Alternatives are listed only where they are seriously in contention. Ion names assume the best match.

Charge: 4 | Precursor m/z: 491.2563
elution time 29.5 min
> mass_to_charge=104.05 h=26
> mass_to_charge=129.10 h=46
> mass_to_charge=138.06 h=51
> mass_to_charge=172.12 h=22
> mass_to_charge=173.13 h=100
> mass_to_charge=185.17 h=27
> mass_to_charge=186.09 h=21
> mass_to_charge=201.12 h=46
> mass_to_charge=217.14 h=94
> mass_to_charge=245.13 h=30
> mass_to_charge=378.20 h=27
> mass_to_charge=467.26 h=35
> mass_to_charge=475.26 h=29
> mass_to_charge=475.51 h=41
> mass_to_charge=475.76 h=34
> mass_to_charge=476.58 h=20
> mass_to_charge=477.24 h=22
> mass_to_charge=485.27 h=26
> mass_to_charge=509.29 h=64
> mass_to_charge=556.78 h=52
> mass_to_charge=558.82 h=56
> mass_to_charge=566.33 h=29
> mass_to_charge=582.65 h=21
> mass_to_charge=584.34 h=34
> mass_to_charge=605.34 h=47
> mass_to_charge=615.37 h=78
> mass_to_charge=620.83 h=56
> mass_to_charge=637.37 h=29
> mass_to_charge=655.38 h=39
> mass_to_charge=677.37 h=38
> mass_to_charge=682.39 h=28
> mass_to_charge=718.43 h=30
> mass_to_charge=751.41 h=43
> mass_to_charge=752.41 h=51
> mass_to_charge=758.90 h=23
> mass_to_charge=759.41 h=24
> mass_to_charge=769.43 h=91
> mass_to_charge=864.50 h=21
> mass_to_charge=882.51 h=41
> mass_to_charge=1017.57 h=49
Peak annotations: y5(2+) (378.20), y8(2+) +ELD (556.78), y9(2+) +K (620.83), y10(2+) +L (677.37), y11(2+) +Y (758.90), precursor-CH4SO(4+) (475.26), imm(M) (104.05), precursor-CH4SO(4+)+i (475.51), precursor-CH4SO(4+)+2i (475.76), y11(2+)+i (759.41)
Ranking: {"AM[+15.9949]LNYLKELDFNRYR": "fairly confident"}
Precursor mass error: +6.7 ppm
Explained intensity: 21%
Bond coverage: 5 of 14
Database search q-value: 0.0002
Protein's organism: Acididesulfobacillus acetoxydans
Precursor neutral mass: 1960.996 Da
Residues whose order the peaks leave open: A1-N4, E8-D10, F11-R15

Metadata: Origin (species): Acididesulfobacillus acetoxydans. Sample conditions: strain: DSM 29876; material: cells; medium: anoxic basal medium with glycerol and yeast extract; time: mid-exponential phase; treatment: sulfate as electron acceptor (20 mM sulfate). Enzyme: trypsin. Which instrument and fragmentation? Orbitrap Exploris 480 and HCD.